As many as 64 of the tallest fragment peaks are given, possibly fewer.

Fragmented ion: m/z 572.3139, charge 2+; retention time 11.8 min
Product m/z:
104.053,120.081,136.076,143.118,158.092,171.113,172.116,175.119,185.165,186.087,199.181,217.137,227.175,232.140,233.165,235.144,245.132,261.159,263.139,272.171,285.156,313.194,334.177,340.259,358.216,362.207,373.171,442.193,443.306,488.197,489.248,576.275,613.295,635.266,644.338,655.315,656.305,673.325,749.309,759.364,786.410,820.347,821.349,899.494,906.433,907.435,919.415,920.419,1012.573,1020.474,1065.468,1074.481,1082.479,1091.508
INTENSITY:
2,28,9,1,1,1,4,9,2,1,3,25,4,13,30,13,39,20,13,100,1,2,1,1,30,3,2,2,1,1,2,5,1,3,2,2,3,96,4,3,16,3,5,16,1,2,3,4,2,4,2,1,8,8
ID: MLLLPSAADGR (secure, 99%)
Chemical formula: C49H86N14O15S
Intensity explained: 48%
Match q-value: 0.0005
Peak assignments: 104.053 = immonium M | 158.092 = y1-NH3 | 175.119 = y1 | 199.181 = int. LL-CO | 217.137 = a2 | 227.175 = int. LL | 232.140 = y2 | 245.132 = b2 | 340.259 = int. LLL | 358.216 = b3 | 442.193 = int. PSAAD | 576.275 = y6 | 655.315 = y7-H2O | 656.305 = y7-NH3 | 673.325 = y7 | 786.410 = y8 | 899.494 = y9 | 1012.573 = y10

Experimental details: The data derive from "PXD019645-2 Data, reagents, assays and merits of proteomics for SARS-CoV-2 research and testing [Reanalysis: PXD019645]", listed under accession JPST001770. Proteins were cut into peptides with trypsin. The mass spectrometer was Orbitrap Fusion Lumos.